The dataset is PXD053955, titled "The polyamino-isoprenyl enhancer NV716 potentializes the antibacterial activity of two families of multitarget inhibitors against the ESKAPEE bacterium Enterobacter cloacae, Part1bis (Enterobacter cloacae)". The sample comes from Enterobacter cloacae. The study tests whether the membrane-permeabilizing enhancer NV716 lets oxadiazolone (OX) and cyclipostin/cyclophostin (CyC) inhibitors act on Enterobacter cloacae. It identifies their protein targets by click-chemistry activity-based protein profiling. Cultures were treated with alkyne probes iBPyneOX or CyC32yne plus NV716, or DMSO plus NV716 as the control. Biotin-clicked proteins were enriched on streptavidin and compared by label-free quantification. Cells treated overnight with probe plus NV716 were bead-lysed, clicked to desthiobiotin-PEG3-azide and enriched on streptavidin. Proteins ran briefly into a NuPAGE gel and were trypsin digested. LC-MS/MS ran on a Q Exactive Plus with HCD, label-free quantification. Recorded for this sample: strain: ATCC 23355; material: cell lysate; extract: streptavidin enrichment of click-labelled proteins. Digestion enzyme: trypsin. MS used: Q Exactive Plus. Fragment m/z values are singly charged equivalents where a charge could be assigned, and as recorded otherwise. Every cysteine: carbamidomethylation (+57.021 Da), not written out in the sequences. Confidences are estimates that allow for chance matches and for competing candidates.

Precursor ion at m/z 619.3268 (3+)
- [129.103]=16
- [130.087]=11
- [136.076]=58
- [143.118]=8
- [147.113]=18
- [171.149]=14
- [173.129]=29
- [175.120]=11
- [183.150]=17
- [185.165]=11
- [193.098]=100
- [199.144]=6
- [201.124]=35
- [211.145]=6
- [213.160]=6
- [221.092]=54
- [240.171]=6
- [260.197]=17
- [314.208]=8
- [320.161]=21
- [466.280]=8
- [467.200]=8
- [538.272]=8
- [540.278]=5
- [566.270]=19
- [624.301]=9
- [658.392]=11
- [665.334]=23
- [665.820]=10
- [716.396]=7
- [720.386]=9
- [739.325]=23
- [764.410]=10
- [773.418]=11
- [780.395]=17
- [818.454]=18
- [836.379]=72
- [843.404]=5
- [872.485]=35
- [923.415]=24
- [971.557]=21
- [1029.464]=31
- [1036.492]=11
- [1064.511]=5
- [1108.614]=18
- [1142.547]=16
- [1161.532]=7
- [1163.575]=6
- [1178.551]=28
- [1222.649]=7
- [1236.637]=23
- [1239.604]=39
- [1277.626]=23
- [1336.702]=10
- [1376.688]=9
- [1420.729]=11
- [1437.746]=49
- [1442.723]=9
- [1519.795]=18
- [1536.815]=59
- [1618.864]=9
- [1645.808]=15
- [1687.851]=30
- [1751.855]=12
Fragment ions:
129.103	y1-H2O
130.087	y1-NH3
136.076	imm Y
147.113	y1
171.149	VV-CO internal
173.129	VT-CO internal
185.165	VI-CO internal
193.098	a2
199.144	VV internal
201.124	VT internal
213.160	VI internal
221.092	b2
260.197	y2
320.161	b3
467.200	TNNH internal
658.392	y6
773.418	y7
872.485	y8
971.557	y9
1108.614	y10
1222.649	y11
1336.702	y12
1420.729	y13-NH3
1437.746	y13
1519.795	y14-NH3
1536.815	y14
1618.864	y15-NH3
Rank 1: GYVVTNNHVVDNANVIK (99%)
Calculated monoisotopic mass: 1854.9588 Da
Intensity explained: 53%
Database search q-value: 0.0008
From protein: peptidase Do (degP, A0A7H8U8S1)
Position in protein: 128-144
Taxon: Enterobacter cloacae
Observed mass: 1854.959 Da
Residues whose order the peaks leave open: G1-Y2, N12-V15